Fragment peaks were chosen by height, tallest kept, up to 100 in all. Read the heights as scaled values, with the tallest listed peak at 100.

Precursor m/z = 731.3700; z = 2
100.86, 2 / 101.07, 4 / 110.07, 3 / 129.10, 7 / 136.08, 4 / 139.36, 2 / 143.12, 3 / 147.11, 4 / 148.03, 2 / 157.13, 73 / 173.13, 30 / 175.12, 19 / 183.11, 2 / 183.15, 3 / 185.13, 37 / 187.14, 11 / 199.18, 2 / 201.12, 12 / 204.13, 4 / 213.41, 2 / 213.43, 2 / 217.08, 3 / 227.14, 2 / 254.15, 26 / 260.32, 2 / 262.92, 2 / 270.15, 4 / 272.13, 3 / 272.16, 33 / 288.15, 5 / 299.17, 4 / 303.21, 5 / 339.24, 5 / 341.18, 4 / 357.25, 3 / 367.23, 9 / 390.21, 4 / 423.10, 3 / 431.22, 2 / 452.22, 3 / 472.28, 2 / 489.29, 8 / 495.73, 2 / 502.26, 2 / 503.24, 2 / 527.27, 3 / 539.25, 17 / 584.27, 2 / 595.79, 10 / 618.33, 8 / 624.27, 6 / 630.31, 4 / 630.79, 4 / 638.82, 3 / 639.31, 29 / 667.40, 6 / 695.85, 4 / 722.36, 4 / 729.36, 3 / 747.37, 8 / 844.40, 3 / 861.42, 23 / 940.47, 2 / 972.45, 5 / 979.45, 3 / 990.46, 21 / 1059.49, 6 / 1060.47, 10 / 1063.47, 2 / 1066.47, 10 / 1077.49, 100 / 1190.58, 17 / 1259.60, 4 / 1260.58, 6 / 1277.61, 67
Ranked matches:
#1 AISISENEEWKR - 0.99
Formula: C63H100N18O22
Calculated monoisotopic mass: 1460.7260 Da
Error: -0.3 ppm
Intensity explained: 82%
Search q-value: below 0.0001
Species: Mus musculus
Precursor neutral mass: 1460.725 Da
Order taken from the database: none
Identified fragments:
a2 157.13
IS-CO internal 173.13
y1 175.12
IS-H2O internal 183.11
b2 185.13
IS internal 201.12
SE internal 217.08
b3-H2O 254.15
SIS-H2O internal 270.15
b3 272.16
SIS internal 288.15
y2 303.21
b4-H2O 367.23
y6^2 431.22
b5 472.28
y3 489.29
y8^2 539.25
y9^2 595.79
y4 618.33
y10-NH3^2 630.79
y10^2 639.31
y11^2 695.85
prec-H2O^2 722.36
y5-H2O 729.36
y5 747.37
b8 844.40
y6 861.42
y7-H2O 972.45
y7 990.46
y8-H2O 1059.49
y8-NH3 1060.47
y8 1077.49
y9 1190.58
y10-H2O 1259.60
y10-NH3 1260.58
y10 1277.61

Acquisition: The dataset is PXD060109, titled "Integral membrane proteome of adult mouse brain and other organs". Organism of origin: Mus musculus. Conditions of this sample: genotype: wild type; material: intestine; extract: integral membrane fraction (carbonate-extracted); time: adult. Proteolytic enzyme: trypsin.